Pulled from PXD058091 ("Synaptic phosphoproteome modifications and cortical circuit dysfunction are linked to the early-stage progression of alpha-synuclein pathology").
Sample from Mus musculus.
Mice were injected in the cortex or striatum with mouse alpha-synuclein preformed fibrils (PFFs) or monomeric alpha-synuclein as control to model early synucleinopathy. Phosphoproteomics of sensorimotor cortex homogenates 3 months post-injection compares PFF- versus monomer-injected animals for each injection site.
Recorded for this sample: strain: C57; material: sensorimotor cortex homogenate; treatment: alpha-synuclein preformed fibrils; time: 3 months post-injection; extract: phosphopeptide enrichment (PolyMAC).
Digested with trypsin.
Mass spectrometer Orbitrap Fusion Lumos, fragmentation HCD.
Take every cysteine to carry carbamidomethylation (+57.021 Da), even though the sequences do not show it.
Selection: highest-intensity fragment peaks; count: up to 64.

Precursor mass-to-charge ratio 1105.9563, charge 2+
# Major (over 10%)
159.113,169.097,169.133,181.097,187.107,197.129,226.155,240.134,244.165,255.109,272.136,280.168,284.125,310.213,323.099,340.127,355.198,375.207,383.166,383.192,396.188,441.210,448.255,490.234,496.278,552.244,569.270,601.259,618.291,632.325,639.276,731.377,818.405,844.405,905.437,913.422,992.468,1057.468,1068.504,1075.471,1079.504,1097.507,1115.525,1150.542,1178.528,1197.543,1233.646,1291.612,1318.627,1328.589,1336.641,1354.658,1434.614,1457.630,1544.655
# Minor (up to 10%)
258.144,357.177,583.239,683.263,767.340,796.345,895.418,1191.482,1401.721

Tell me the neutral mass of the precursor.
First m/z − 1.00728, then × 2: 2209.898 Da.

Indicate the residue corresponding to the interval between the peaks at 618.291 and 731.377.
The gap is 113.086, which matches leucine or isoleucine (L/I), residue mass 113.084.

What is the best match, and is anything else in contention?
SVAS[+79.9663]NQSEMEYSSLQDMPK (confidence 90%); or S[+79.9663]VASNQSEMEYSSLQDMPK (confidence 5%)
These differ only in where the modification sits.

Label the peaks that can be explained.
| m/z | ion |
|---|---|
| 244.165 | y2 |
| 375.207 | y3 |
| 490.234 | y4 |
| 618.291 | y5 |
| 731.377 | y6 |
| 818.405 | y7 |
| 905.437 | y8 |
| 1068.504 | y9 |
| 1197.543 | y10 |
| 1328.589 | y11 |
| 1457.630 | y12 |
| 1544.655 | y13 |
| 187.107 | b2 |
| 258.144 | b3 |
| 226.155 | y2-H2O |
| 601.259 | y5-NH3 |
| 169.097 | b2-H2O |
| 240.134 | b3-H2O |
| 441.210 | b5-H3PO4 |
| 569.270 | b6-H3PO4 |
| 159.113 | a2 |
| 357.177 | int(LQD) |

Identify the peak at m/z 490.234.
mz=490.234; ion=y4; description=the last 4 residues (DMPK), charge 1+

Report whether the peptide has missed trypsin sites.
Count: 0.

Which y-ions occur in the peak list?
y2, y3, y4, y5, y6, y7, y8, y9, y10, y11, y12 and y13.